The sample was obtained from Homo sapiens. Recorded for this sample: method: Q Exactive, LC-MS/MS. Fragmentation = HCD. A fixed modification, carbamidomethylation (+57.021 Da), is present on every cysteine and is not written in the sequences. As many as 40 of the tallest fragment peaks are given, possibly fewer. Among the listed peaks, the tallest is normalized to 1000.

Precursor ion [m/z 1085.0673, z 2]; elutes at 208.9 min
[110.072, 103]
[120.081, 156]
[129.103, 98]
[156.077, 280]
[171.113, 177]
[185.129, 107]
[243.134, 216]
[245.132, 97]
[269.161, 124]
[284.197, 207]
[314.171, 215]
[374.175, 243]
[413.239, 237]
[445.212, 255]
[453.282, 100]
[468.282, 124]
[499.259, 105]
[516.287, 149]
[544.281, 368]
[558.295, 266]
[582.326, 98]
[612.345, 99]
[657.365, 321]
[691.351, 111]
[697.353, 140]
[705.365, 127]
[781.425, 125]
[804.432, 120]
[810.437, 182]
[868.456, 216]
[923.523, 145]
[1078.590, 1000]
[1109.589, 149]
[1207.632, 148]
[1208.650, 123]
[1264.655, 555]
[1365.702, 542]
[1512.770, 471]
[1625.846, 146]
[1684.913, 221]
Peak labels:
mz,ion
156.077,y1
269.161,y2
453.282,y4
582.326,y5
781.425,y7
868.456,y8
1078.590,y10
1207.632,y11
1264.655,y12
1365.702,y13
1512.770,y14
1625.846,y15
171.113,b2
284.197,b3
413.239,b4
544.281,b5
657.365,b6
804.432,b7
516.287,a5
185.129,AL internal
243.134,LE internal
245.132,ML internal
314.171,ALE internal
374.175,LEM internal
445.212,ALEM internal
110.072,imm(H)
120.081,imm(F)
Interpretation: VALEMLFTGEPISAQEALLH (confident)
Modifications: none
Share of listed intensity explained: 78%
Protein match: Enoyl-CoA hydratase domain-containing protein 3, mitochondrial (ECHDC3, Q96DC8)
Organism: Homo sapiens
Precursor neutral mass: 2168.120 Da